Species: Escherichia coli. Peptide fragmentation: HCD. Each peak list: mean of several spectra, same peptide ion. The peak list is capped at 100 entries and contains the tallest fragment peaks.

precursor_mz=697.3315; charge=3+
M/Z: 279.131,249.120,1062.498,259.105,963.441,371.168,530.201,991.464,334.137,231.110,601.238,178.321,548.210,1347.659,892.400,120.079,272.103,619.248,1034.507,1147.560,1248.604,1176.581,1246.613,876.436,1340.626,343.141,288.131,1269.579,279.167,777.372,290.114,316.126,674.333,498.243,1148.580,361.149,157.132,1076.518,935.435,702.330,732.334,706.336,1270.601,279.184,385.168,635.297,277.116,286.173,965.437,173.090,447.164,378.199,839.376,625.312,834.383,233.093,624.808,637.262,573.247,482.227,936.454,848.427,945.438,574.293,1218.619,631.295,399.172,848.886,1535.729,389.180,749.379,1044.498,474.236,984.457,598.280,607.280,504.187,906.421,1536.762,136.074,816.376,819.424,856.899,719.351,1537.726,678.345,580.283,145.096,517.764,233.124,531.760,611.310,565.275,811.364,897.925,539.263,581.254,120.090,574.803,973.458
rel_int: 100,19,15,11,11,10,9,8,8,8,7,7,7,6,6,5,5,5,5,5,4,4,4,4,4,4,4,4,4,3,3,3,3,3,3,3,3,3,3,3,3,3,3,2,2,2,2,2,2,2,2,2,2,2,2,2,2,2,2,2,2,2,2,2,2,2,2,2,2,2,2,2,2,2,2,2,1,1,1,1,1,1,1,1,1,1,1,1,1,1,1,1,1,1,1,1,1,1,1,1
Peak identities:
y2+ +PY: 279.131
y3+ +V: 378.199
y9+: 984.457
y12+ +N(deam)GI: 1269.579
y12++: 635.297
y13+ +A: 1340.626
b2+ +EF: 277.116
b3+ +G: 334.137
b6+ +MTA: 637.262
b18++: 906.421
b2-H2O+: 259.105
b3-H2O+: 316.126
b4-H2O+: 447.164
b5-H2O+: 548.210
b6-H2O+: 619.248
b7-H2O+: 732.334
a2+: 249.120
internal-TA-CO: 145.096
internal-TA: 173.090
internal-MT: 233.093
internal-GMT-H2O: 272.103
internal-TAI: 286.173
internal-GMT: 290.114
internal-GMTA: 361.149
internal-HGGF: 399.172
immonium F: 120.079
immonium Y: 136.074
y12+ isotope: 1270.601
Putative peptide: EFGMTAIAN(deam)GIAHHGGFVPY
Confidence: 90%
PTMs: deamidation on N9
Formula: C96H136N24O27S
Calculated mass: 2088.9727 Da
Stretches of unproven order: E1-F2, M4-A6, N9-I11, A12-F17, P19-Y20